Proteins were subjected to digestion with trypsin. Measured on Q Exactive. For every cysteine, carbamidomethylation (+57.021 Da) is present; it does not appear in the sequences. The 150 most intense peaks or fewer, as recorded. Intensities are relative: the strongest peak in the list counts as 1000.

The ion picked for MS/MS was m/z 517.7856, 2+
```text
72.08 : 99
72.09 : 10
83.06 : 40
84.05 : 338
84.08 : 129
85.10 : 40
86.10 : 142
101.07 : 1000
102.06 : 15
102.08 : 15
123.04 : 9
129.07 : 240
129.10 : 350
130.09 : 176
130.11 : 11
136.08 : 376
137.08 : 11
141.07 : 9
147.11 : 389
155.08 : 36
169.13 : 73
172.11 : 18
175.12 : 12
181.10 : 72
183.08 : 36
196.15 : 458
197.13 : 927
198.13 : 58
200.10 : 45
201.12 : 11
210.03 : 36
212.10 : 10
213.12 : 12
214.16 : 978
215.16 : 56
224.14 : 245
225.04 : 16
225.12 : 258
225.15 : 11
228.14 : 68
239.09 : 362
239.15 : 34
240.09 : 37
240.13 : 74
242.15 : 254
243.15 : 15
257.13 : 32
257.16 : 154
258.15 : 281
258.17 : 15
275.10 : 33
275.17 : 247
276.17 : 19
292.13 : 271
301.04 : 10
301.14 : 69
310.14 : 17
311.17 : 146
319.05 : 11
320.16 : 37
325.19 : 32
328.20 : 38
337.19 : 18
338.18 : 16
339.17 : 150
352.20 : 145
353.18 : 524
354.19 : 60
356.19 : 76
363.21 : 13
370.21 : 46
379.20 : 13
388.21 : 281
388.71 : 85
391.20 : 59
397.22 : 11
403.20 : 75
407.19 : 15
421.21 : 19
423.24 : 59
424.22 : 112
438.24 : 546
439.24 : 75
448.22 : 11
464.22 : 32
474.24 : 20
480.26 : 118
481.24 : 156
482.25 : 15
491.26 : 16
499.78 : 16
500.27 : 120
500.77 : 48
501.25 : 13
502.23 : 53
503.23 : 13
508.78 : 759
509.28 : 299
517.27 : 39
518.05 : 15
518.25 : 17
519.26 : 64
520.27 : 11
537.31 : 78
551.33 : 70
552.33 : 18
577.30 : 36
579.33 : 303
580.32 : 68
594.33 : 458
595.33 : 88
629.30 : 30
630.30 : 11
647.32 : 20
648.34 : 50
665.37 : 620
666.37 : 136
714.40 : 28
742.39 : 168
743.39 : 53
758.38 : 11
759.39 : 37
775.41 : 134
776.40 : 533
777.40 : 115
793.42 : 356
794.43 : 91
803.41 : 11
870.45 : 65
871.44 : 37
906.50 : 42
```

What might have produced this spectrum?
1. QIQAGVYQK (0.99)

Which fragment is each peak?
| m/z | ion |
|---|---|
| 72.08 | Imm-V |
| 84.05 | Imm-Q-NH3 |
| 84.08 | Imm-K-NH3 |
| 86.10 | Imm-L/I |
| 101.07 | a1+ |
| 102.08 | a1+ 13C |
| 129.07 | AG internal |
| 129.10 | y1-H2O+ |
| 130.09 | y1-NH3+ |
| 130.11 | y1-H2O+ 13C |
| 136.08 | Imm-Y |
| 137.08 | Imm-Y 13C |
| 147.11 | y1+ |
| 172.11 | QA-CO internal |
| 200.10 | QA internal |
| 214.16 | a2+ |
| 215.16 | a2+ 13C |
| 224.14 | b2-H2O+ |
| 225.12 | b2-NH3+ |
| 225.15 | b2-H2O+ 13C |
| 228.14 | AGV internal |
| 242.15 | b2+ |
| 243.15 | b2+ 13C |
| 257.13 | QAG internal |
| 257.16 | y2-H2O+ |
| 258.15 | y2-NH3+ |
| 275.17 | y2+ |
| 276.17 | y2+ 13C |
| 292.13 | YQ internal |
| 320.16 | GVY internal |
| 352.20 | b3-H2O+ |
| 353.18 | b3-NH3+ |
| 354.19 | b3-NH3+ 13C |
| 356.19 | QAGV internal |
| 370.21 | b3+ |
| 391.20 | VYQ internal |
| 397.22 | y7++ |
| 421.21 | y3-NH3+ |
| 423.24 | b4-H2O+ |
| 424.22 | b4-NH3+ |
| 438.24 | y3+ |
| 439.24 | y3+ 13C |
| 448.22 | GVYQ internal |
| 480.26 | b5-H2O+ |
| 481.24 | b5-NH3+ |
| 482.25 | b5-NH3+ 13C |
| 508.78 | parent-H2O++ |
| 509.28 | parent-H2O++ 13C |
| 537.31 | y4+ |
| 577.30 | y5-NH3+ |
| 579.33 | b6-H2O+ |
| 594.33 | y5+ |
| 595.33 | y5+ 13C |
| 648.34 | y6-NH3+ |
| 665.37 | y6+ |
| 666.37 | y6+ 13C |
| 742.39 | b7-H2O+ |
| 743.39 | b7-H2O+ 13C |
| 776.40 | y7-NH3+ |
| 777.40 | y7-NH3+ 13C |
| 793.42 | y7+ |
| 794.43 | y7+ 13C |
| 870.45 | b8-H2O+ |
| 871.44 | b8-NH3+ |